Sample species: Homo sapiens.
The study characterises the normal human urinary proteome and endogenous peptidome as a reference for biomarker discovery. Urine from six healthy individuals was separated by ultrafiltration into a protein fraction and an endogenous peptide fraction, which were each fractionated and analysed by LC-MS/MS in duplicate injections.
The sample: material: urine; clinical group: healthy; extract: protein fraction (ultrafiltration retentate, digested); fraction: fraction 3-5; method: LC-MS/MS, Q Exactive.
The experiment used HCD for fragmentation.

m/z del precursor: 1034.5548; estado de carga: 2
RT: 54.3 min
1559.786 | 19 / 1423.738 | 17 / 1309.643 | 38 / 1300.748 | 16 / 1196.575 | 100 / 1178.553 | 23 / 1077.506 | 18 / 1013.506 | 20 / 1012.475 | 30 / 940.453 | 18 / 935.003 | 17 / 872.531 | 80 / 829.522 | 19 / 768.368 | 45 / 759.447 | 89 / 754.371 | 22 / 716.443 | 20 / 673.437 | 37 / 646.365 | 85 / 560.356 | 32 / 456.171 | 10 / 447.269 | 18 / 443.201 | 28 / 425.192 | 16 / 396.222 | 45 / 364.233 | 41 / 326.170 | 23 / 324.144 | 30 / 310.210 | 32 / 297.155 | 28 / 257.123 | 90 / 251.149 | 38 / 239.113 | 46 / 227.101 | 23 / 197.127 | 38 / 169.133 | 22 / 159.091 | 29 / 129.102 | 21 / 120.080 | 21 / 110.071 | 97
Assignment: [+43.0058]-GVPVLHLIPSPFPEVWHT (prob. 0.99)
Modified residues: carbamylation on the N-terminus; Formula: C100H146N24O24; Calculated mass: 2067.0942 Da; Precursor mass error: +0.4 ppm; Share of listed intensity explained: 89%; Bonds covered: 11 of 17; Observed mass: 2067.095 Da; Stretches of unproven order: G1-V2, P9-S10, P11-F12, P13-V15, H17-T18
Peak assignments: y10 (1196.575); immonium H (110.071); y2 (257.123); b7 (759.447); b6 (646.365); b8 (872.531); y2-H2O (239.113); y6 (768.368); b4 (396.222); int LHL (364.233); int LH (251.149); int VP (197.127); y11 (1309.643); int PVLHLI (673.437); int PVLHL (560.356); int PVL (310.210); int WH (324.144); y8 (1012.475); immonium W (159.091); y3 (443.201); b3 (297.155); int PE (227.101); int PEV (326.170); y10-H2O (1178.553); int VP-CO (169.133); immonium F (120.080); y13 (1559.786); int PVLH (447.269); y16²⁺ (935.003); b12 (1300.748); y3-H2O (425.192)